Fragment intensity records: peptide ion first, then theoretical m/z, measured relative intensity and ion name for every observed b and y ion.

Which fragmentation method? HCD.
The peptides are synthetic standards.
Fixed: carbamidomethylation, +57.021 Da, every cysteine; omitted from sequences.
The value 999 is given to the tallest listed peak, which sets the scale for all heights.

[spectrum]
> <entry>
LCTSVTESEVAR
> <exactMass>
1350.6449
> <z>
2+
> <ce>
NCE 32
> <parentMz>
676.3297
#peak_mz,abundance,ion
175.119,80,y1
246.156,50,y2
274.122,460,b2
345.224,80,y3
375.170,70,b3
462.202,20,b4
474.267,50,y4
561.299,240,y5
619.788,20,y11^2+
690.342,220,y6
791.389,939,y7
890.458,290,y8
977.490,509,y9
1078.537,999,y10
1238.568,60,y11

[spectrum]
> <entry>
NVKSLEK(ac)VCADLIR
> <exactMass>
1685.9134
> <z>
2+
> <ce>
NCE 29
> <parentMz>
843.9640
#peak_mz,abundance,ion
175.119,130,y1
214.119,210,b2
288.203,30,y2
342.214,40,b3
401.287,210,y3
429.246,110,b4
516.314,30,y4
542.330,30,b5
587.351,40,y5
671.372,100,b6
737.408,999,y12^2+
747.382,270,y6
786.943,130,y13^2+
841.478,100,b7
846.450,350,y7
940.546,40,b8
1016.556,410,y8
1145.598,410,y9
1258.682,340,y10
1286.641,30,b11
1345.714,929,y11
1473.809,160,y12

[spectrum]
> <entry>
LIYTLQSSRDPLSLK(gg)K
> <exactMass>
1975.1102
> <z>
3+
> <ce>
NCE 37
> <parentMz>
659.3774
#peak_mz,abundance,ion
147.113,859,y1
227.175,559,b2
389.251,999,y2
491.286,100,b4
502.335,260,y3
589.367,270,y4
622.852,200,y10^2+
686.881,170,y11^2+
743.423,270,y12^2+
793.947,370,y13^2+
794.441,190,b14^2+
799.504,480,y6
875.478,669,y14^2+
1244.696,230,y10
1372.754,130,y11

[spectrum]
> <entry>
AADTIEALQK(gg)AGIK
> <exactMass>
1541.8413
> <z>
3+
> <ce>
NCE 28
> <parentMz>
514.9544
#peak_mz,abundance,ion
143.081,939,b2
147.113,300,y1
258.108,220,b3
260.197,80,y2
315.700,30,y5^2+
317.218,360,y3
359.156,160,b4
379.730,60,y6^2+
388.255,430,y4
436.272,170,y7^2+
471.790,140,y8^2+
536.311,300,y9^2+
578.304,10,b10^2+
592.854,430,y10^2+
601.283,130,b6
630.393,629,y5
643.377,280,y11^2+
672.320,120,b7
700.891,999,y12^2+
736.409,370,y13^2+
758.452,709,y6
785.404,30,b8
871.536,450,y7
942.573,579,y8
1071.616,559,y9
1155.600,10,b10
1184.700,50,y10

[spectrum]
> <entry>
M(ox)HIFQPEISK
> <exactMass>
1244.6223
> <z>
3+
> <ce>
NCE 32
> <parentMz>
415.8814
#peak_mz,abundance,ion
147.113,280,y1
234.145,559,y2
273.131,30,b4^2+
285.102,639,b2
287.166,290,y5^2+
347.229,390,y3
398.186,999,b3
476.271,210,y4
545.254,370,b4
573.324,659,y5
673.313,70,b5

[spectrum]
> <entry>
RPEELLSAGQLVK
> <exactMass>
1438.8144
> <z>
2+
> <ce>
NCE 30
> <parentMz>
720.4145
#peak_mz,abundance,ion
147.113,739,y1
246.181,500,y2
254.161,130,b2
359.265,220,y3
477.256,110,b9^2+
541.285,480,b10^2+
544.345,180,y5
597.828,440,b11^2+
625.330,120,b5
702.414,120,y7
738.414,300,b6
825.446,270,b7
896.484,220,b8
953.505,150,b9
1081.564,999,b10
1194.648,679,b11
1293.716,310,b12